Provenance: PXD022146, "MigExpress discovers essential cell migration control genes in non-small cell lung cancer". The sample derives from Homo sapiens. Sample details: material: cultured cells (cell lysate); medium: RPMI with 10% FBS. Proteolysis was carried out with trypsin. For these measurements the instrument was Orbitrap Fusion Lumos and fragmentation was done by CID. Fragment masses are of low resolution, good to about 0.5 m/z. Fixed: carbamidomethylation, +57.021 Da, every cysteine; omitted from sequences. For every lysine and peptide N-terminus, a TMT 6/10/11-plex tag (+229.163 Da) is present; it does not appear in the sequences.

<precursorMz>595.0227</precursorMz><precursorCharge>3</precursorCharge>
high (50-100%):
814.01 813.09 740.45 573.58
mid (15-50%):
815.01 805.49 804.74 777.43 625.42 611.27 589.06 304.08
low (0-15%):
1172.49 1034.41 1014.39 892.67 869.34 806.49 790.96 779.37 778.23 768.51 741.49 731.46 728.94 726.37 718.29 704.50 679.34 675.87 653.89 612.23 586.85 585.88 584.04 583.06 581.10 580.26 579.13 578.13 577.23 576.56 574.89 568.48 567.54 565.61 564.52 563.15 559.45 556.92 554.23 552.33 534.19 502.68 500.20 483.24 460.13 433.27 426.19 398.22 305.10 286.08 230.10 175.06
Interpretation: PVGQPALKTEER
Confidence: very high, 99%
Could also be: n/a
PTMs: only the fixed ones | Calculated mass: 1782.0405 Da | Precursor mass error: +3.2 ppm | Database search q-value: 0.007 | Species: Homo sapiens | Specificity: one end was not made by the enzyme | Residues whose order the peaks leave open: P5-A6
Peak annotations:
y1	175.06
y2	304.08
y3	433.27
y4	534.19
y8^2	586.85
y10^2	679.34
y11^2	728.94
b2	426.19
b3	483.24
b4	611.27
b6	779.37
b7	892.67
b8^2	625.42
b10^2	740.45
b11^2	804.74
y2-H2O	286.08
a2	398.22
precursor-H2O^3	589.06
b4 13C	612.23